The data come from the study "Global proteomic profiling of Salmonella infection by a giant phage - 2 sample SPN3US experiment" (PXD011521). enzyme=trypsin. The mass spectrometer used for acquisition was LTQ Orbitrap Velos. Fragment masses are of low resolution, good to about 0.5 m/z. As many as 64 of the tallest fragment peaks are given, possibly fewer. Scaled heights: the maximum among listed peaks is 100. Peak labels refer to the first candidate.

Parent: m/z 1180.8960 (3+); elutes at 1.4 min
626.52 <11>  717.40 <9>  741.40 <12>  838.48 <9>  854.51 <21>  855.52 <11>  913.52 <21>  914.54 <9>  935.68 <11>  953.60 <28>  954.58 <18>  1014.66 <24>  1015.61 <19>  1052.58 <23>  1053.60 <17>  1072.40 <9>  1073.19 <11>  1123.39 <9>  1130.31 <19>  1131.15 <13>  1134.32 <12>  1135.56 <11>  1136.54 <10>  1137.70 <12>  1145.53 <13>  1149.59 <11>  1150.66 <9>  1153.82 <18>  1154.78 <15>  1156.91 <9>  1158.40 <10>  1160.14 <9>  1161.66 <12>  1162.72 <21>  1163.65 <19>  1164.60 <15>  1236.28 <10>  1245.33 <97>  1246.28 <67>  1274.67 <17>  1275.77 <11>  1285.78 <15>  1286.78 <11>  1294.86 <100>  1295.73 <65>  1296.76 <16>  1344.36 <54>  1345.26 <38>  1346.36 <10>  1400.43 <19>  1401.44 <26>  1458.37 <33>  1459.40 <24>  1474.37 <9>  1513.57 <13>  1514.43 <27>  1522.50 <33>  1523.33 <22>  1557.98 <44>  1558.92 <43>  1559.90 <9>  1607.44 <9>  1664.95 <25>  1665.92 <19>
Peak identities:
- y24^2, 1294.86
- y23^2, 1245.33
- y25^2, 1344.36
- y29^2, 1557.98
- y27^2, 1458.37
- y28^2, 1522.50
- b9, 953.60
- y31^2, 1664.95
- y10, 1014.66
- b10, 1052.58
- y9, 913.52
- b8, 854.51
- y21^2, 1130.31
- y10+i, 1015.61
- b9+i, 954.58
- b11, 1153.82
- y12, 1274.67
- b10+i, 1053.60
- b11+i, 1154.78
- y11, 1161.66
- b7, 741.40
- b21^2, 1134.32
- y12+i, 1275.77
- b6, 626.52
- b8+i, 855.52
- y23-H2O^2, 1236.28
- y30^2, 1607.44
- y7, 717.40
- y9+i, 914.54
Assignment: LVDVAQDLVVTEDDC[Carbamidomethyl]GTHEGILM[Oxidation]TPVIEGGDVK
ID confidence: 0.99
Chemical formula: C150H246N38O56S2
Monoisotopic mass: 3539.7011 Da
Error: -9.9 ppm
Share of listed intensity explained: 53%
Bond coverage: 16 of 32
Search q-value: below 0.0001
Observed mass: 3539.666 Da
Residues the ladder does not order: L1-V2, D13-I21, P25-V26, I27-K33